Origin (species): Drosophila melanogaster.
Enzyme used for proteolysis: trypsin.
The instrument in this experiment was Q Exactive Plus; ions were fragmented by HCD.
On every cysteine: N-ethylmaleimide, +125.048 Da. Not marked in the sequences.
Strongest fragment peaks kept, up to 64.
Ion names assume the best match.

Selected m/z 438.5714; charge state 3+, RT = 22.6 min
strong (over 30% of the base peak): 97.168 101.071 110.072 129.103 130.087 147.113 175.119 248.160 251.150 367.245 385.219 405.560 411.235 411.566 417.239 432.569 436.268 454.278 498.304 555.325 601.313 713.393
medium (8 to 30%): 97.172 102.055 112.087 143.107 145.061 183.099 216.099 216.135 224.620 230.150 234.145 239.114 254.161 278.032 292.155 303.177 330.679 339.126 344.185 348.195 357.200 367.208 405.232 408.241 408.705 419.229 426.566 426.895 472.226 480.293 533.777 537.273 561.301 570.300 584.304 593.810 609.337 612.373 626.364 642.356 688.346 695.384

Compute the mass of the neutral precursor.
The value is 1312.692 Da, the product of (m/z − 1.00728) and 3.

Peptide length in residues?
11 residues.

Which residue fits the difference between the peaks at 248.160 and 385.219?
The peaks are 137.059 apart, matching histidine (H) with residue mass 137.059.

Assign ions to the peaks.
147.113 = y1, 248.160 = y2, 385.219 = y3, 498.304 = y4, 626.364 = y5, 713.393 = y6, 357.200 = y6(2+), 254.161 = b2, 367.245 = b3, 454.278 = b4, 601.313 = b5, 688.346 = b6, 408.705 = b7(2+), 533.777 = b9(2+), 584.304 = b10(2+), 129.103 = y1-H2O, 130.087 = y1-NH3, 230.150 = y2-H2O, 367.208 = y3-H2O, 480.293 = y4-H2O, 609.337 = y5-NH3, 695.384 = y6-H2O, 348.195 = y6-H2O(2+), 570.300 = y10-H2O(2+), 175.119 = b3-H2O(2+), 436.268 = b4-H2O, 292.155 = b5-H2O(2+), 417.239 = prec-CH4SO(3+), 432.569 = prec-H2O(3+), 216.099 = int SQ, 239.114 = int HT, 251.150 = int IH, 101.071 = immonium Q, 110.072 = immonium H, 112.087 = immonium R-NH3

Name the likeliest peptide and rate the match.
- RPISM[Oxidation]SQIHTK [near certain]

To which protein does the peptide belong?
FI03643p (polybromo-RA, B7FNJ0), residues 411 to 421 (other genes whose proteins hold it: 1).

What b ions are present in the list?
b2, b3, b4, b5, b6, b7, b9 and b10.

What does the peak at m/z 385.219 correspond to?
You are looking at y3 at m/z 385.219, which corresponds to the last 3 residues (HTK), charge 1+.